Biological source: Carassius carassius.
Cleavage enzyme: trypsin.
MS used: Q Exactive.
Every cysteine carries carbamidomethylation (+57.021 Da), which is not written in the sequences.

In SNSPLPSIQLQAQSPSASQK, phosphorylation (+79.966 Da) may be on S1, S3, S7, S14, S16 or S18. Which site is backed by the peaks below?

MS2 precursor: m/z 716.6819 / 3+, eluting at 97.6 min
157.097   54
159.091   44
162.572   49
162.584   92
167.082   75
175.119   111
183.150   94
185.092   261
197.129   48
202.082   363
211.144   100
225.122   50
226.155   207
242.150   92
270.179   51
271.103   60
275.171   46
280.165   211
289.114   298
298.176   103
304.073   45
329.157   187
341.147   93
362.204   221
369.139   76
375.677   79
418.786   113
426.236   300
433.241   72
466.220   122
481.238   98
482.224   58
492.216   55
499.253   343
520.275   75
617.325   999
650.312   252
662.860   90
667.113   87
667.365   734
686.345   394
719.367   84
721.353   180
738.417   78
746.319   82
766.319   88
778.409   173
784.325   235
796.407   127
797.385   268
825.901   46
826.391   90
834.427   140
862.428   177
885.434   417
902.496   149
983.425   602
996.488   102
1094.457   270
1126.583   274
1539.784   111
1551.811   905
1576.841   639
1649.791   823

When tested against y5 at 520.275 and y6 at 617.325, the placement at S14 holds and the placement at S16 does not. Localization to S14 is in line with y3 at 362.204, y5 at 520.275 and y6 at 617.325; localization to S18 is not. For y9++ at 492.216, y7 at 784.325 and y9 at 983.425, S14 gives a match and placement on S7 gives none. The modification lies on S14, hence SNSPLPSIQLQAQS(ph)PSASQK.

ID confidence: almost certain, 99%
Labelled peaks: 157.097 int SP-CO | 167.082 int SP-H2O | 183.150 int PL-CO | 185.092 int SP | 202.082 b2 | 211.144 int PL | 242.150 int IQ | 271.103 b3-H2O | 275.171 y2 | 280.165 int SPL-H2O | 289.114 b3 | 298.176 int SPL | 362.204 y3 | 369.139 b4-NH3 | 426.236 int PSIQ | 433.241 y4 | 481.238 b5-H2O | 482.224 b5-NH3 | 492.216 y9++ | 499.253 b5 | 520.275 y5 | 617.325 y6 | 686.345 y7-H3PO4 | 766.319 y7-H2O | 778.409 b8-H2O | 784.325 y7 | 885.434 y9-H3PO4 | 983.425 y9 | 1094.457 y10-NH3 | 1126.583 y11-H3PO4 | 1551.811 y15-H3PO4 | 1649.791 y15